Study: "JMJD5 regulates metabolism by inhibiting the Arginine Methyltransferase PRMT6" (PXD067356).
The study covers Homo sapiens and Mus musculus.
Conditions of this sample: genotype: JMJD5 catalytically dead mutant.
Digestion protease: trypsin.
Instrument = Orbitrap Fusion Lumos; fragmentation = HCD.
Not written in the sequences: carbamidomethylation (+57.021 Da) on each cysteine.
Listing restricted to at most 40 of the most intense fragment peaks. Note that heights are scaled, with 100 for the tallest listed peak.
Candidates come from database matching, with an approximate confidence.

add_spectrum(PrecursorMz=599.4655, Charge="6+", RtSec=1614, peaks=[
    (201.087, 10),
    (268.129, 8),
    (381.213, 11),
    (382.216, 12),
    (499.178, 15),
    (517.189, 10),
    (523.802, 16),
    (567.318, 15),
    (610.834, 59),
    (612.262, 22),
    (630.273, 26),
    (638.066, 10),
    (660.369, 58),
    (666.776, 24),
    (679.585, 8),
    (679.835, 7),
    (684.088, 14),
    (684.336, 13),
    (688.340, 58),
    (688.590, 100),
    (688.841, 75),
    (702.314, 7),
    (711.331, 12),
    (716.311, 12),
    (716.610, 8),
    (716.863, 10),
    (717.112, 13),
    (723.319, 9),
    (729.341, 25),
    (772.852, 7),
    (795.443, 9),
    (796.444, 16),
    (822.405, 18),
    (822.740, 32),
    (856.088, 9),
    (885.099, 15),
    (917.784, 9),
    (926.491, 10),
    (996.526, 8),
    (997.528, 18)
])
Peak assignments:
m/z 499.178: b(5)-H2O
m/z 517.189: b(5)
m/z 523.802: y(8)²⁺
m/z 567.318: y(9)²⁺
m/z 610.834: y(10)²⁺
m/z 612.262: b(6)-H2O
m/z 630.273: b(6)
m/z 660.369: y(11)²⁺
m/z 711.331: b(7)-H2O
m/z 716.863: b(14)²⁺
m/z 729.341: b(7)
m/z 822.405: y(22)³⁺
m/z 822.740: y(22)³⁺+i
m/z 856.088: y(23)³⁺
m/z 885.099: y(24)³⁺
Assignment: ESDGQLVLPSTPAHTHSDEDGVVSSPPQRHRQK (good)
Monoisotopic mass: 3590.7462 Da; Explained intensity: 42%; Cleavages seen: 11 of 32; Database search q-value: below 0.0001; Protein match: Guanine nucleotide exchange protein SMCR8 (SMCR8, Q8TEV9); Protein positions: 590-622; Measured neutral mass: 3590.749 Da